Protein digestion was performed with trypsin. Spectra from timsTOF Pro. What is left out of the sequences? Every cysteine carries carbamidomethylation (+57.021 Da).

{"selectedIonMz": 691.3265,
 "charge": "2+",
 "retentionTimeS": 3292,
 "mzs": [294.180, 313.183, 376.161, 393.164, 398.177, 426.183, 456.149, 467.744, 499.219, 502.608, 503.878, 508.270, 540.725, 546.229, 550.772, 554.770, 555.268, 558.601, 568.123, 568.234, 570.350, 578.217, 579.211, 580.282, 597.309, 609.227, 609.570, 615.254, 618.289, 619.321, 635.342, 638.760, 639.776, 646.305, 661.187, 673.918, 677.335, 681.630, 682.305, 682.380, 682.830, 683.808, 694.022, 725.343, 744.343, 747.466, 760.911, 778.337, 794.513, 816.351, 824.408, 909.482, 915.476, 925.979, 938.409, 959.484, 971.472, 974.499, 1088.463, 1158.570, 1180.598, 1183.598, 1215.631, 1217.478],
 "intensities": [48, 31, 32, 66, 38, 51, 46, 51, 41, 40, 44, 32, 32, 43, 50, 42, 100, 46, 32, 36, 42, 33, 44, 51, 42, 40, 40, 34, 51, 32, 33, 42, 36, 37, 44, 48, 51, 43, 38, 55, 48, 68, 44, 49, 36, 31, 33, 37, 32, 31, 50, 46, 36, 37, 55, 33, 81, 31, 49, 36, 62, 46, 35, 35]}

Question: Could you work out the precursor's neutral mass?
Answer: 1380.638 Da, the result of (m/z minus 1.00728) times 2.

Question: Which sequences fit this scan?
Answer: WSHFVSSAGEFK, almost certain, 99%

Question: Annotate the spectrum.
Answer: 971.472 = y9+, 393.164 = b3-H2O+, 824.408 = y8+, 725.343 = y7+, 1088.463 = b10+, 294.180 = y2+, 554.770 = y10++, 744.343 = b6+

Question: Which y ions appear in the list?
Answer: y2, y7, y8, y9 and y10.